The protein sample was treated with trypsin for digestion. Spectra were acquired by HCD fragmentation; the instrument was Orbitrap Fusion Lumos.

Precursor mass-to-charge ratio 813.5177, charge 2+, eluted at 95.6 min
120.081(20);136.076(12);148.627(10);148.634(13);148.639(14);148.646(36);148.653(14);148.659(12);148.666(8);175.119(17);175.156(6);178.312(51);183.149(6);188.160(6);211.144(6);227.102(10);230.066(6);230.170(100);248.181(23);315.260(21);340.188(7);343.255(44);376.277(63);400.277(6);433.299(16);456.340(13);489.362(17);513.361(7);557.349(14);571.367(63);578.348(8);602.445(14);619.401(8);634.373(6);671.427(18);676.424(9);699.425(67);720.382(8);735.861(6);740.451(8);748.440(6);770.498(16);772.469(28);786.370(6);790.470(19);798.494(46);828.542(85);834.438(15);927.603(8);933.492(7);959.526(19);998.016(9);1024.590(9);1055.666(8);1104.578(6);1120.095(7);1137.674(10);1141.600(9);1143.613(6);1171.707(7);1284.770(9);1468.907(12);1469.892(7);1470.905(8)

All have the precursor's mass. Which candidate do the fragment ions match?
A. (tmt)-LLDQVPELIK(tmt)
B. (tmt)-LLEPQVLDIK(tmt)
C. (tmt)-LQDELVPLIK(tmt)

(tmt)-LLDQVPELIK(tmt), labeled A.

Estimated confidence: 99%
Peak annotations: y1 at 376.28 | y2 at 489.36 | y3 at 602.45 | y5 at 828.54 | y6 at 927.60 | y7 at 1055.67 | b1 at 343.26 | b2 at 456.34 | b3 at 571.37 | b4 at 699.43 | b5 at 798.49 | b7 at 1024.59 | b8 at 1137.67 | a1 at 315.26 | a4 at 671.43 | a5 at 770.50 | int(PE) at 227.10 | int(PEL) at 340.19 | intact tag at 230.17
Further peaks fit a co-eluting peptide: (tmt)-LGLYNPPPGSSPYLGLEC(cam)SGTIESVGK(tmt) [z=4] - b2 at 400.28 | y2 at 433.30 | b3 at 513.36 | y4 at 619.40 | b4 at 676.42 | y5 at 748.44 | b5 at 790.47